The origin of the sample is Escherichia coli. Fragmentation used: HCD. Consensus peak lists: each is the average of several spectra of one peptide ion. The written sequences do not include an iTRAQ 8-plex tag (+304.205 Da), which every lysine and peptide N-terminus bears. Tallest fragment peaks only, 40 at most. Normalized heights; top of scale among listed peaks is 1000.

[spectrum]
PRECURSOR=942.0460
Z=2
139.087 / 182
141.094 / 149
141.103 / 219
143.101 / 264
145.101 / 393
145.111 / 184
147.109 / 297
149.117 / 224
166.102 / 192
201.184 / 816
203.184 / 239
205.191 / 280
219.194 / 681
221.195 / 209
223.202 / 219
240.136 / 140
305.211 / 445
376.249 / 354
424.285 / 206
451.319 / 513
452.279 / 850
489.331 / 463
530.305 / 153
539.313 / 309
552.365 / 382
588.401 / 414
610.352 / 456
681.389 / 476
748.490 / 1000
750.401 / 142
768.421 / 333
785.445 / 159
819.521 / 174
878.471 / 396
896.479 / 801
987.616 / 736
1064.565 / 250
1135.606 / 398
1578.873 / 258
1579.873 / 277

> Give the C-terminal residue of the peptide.
K (lysine).

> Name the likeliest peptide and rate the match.
FSAASQPAAPVTK
Posterior probability: 0.99

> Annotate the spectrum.
- 748.490: y4
- 452.279: b1
- 896.479: b6
- 987.616: y7
- 451.319: y1
- 681.389: b4
- 610.352: b3
- 305.211: intact tag
- 1135.606: b9
- 878.471: b6-H2O
- 552.365: y2
- 768.421: b5
- 539.313: b2
- 1064.565: b8
- 424.285: a1
- 819.521: y5
- 240.136: int PAA

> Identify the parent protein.
Negative modulator of initiation of replication (seqA, P0AFY8), residues 35 to 47.

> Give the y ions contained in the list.
y1, y2, y4, y5 and y7.

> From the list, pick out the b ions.
b1, b2, b3, b4, b5, b6, b8 and b9.